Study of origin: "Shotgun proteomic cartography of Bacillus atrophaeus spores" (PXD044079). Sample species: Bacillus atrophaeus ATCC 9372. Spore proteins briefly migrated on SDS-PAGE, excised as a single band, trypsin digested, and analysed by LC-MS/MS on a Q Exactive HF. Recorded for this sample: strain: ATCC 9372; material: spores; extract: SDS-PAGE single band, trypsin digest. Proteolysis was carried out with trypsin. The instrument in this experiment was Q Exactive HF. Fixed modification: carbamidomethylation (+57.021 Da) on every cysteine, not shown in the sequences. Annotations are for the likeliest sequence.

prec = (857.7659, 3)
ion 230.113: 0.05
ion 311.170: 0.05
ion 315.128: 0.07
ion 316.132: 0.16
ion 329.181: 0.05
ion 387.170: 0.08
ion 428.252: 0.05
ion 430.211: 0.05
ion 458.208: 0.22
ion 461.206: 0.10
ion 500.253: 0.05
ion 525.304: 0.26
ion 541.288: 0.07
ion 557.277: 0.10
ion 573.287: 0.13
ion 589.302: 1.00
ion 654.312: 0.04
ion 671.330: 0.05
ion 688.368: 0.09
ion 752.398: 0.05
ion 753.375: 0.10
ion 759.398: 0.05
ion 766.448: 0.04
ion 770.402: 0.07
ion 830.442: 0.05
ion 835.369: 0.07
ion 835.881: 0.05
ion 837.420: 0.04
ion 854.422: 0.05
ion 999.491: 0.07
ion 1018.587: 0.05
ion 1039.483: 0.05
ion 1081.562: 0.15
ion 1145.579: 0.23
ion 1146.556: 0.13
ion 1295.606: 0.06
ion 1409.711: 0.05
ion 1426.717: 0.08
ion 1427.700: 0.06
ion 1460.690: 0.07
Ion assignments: 589.302: y5 | 688.368: y6 +V | 759.398: y7 +A | 830.442: y8 +A | 1145.579: y11 +PAM[+15.9949] | 573.287: y11^2 | 329.181: b3 +QSI | 428.252: b4 +V | 671.330: b6 +EN | 770.402: b7 +V | 999.491: b9 +TQ | 1426.717: b13 | 525.304: y5-CH4SO | 766.448: y8-CH4SO | 1081.562: y11-CH4SO | 541.288: y11-CH4SO^2 | 311.170: b3-H2O | 654.312: b6-NH3 | 752.398: b7-H2O | 753.375: b7-NH3 | 854.422: b8-NH3 | 1295.606: b12-H2O | 1409.711: b13-NH3 | 230.113: int(TQ) | 315.128: int(QGE) | 316.132: int(PAM[+15.9949]) | 387.170: int(PAM[+15.9949]A) | 458.208: int(PAM[+15.9949]AA) | 557.277: int(PAM[+15.9949]AAV)
Putative peptide: QSIVENVTQGEQIPAM[+15.9949]AAVPPTM[+15.9949]K
ID confidence: good, 90%
Modifications: oxidation on M16 and oxidation on M23
Theoretical neutral mass: 2570.2720 Da
Mass error: +1.5 ppm
Explained intensity: 83%
Organism: Bacillus atrophaeus
Observed mass: 2570.276 Da
Stretches of unproven order: Q1-I3, E5-N6, T8-Q9, G10-I13, P14-M16, P20-K24